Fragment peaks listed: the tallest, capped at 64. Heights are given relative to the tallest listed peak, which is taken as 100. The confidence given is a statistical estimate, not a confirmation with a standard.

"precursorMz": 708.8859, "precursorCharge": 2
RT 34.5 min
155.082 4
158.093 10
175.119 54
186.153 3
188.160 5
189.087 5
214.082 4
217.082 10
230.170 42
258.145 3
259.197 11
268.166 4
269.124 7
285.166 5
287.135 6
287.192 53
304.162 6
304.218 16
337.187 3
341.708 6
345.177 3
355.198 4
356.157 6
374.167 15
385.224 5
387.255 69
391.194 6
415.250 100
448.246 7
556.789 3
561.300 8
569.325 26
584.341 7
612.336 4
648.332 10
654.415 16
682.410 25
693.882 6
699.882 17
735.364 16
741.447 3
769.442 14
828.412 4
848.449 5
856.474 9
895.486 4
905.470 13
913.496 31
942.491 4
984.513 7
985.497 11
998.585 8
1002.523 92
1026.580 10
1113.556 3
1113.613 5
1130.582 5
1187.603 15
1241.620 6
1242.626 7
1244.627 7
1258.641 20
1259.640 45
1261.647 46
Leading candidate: (+229.16)-GQPGLSSGLSER - 0.99
Modifications: a TMT 6/10/11-plex tag on the N-terminus
Calculated monoisotopic mass: 1415.7571 Da
Cleavages seen: 11 of 11
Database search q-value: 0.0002
Protein: Muscle-specific protein 300 kDa (Msp300, M9MRD1)
Precursor neutral mass: 1415.757 Da
Ions assigned: b(2)+ (415.250), y(10)+ (1002.523), a(2)+ (387.255), y(1)+ (175.119), b(1)+ (287.192), whole tag (230.170), b(8)+ (913.496), b(4)+ (569.325), b(5)+ (682.410), precursor-H2O++ (699.882), y(7)+ (735.364), a(5)+ (654.415), y(3)-NH3+ (374.167), b(6)+ (769.442), y(9)+ (905.470), a(1)+ (259.197), y(10)-NH3+ (985.497), b(9)+ (1026.580), SE internal (217.082), y(6)+ (648.332), y(1)-NH3+ (158.093), b(7)+ (856.474), y(5)+ (561.300), a(9)+ (998.585), y(10)-H2O+ (984.513), y(2)-NH3+ (287.135), y(3)+ (391.194), y(2)+ (304.162), y(11)+ (1130.582), y(8)+ (848.449), SE-CO internal (189.087), b(10)+ (1113.613), PGL internal (268.166), PGLS internal (355.198), PG internal (155.082), b(8)-H2O+ (895.486), GLS internal (258.145), y(11)-NH3+ (1113.556), GLSS internal (345.177), y(11)-H2O++ (556.789), a(6)+ (741.447)

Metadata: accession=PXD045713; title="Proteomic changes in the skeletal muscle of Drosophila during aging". Species: Drosophila melanogaster. Recorded for this sample: run type: fraction series; strain: w1118; material: thorax (skeletal muscle), male; mixed conditions: age 1 week and 8 weeks; fraction: 10. Digestion protease: trypsin. These are HCD spectra acquired on Orbitrap Fusion.